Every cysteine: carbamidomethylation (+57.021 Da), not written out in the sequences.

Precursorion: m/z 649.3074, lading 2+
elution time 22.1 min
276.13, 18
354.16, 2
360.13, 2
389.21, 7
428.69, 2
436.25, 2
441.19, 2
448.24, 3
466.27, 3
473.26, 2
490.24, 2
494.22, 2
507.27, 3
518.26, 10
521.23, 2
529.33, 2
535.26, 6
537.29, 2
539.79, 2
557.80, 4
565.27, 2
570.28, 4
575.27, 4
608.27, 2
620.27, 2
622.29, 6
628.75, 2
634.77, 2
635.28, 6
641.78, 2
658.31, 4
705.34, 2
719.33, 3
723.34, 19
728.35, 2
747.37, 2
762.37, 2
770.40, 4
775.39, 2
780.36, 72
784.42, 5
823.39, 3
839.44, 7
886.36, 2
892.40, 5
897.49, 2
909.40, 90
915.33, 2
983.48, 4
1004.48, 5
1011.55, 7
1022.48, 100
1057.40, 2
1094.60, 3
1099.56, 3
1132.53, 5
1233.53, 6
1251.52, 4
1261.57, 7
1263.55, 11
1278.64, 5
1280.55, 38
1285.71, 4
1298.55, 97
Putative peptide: FQIEGTSSICR
Chance of being right: 99%
Not ruled out: none
Modifications: only the fixed ones; Explained intensity: 54%; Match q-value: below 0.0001; Protein's organism: Periconia digitata; Observed mass: 1296.600 Da; Order taken from the database: F1-Q2, S8-R11
Fragment assignments: y9 1022.48; y8 909.40; y7 780.36; y6 723.34; b2 276.13; b4 518.26; b3 389.21; y4 535.26; y5 622.29; y10-H2O 1132.53; y9-H2O 1004.48; b5 575.27; b6-H2O 658.31; y6-H2O 705.34

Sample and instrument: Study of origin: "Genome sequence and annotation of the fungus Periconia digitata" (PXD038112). The sample is from Periconia digitata. Experimental condition: strain: Y3 (CNCM I-4278); material: mycelium. Proteolysis: trypsin. Measurements were performed with timsTOF Pro as the instrument.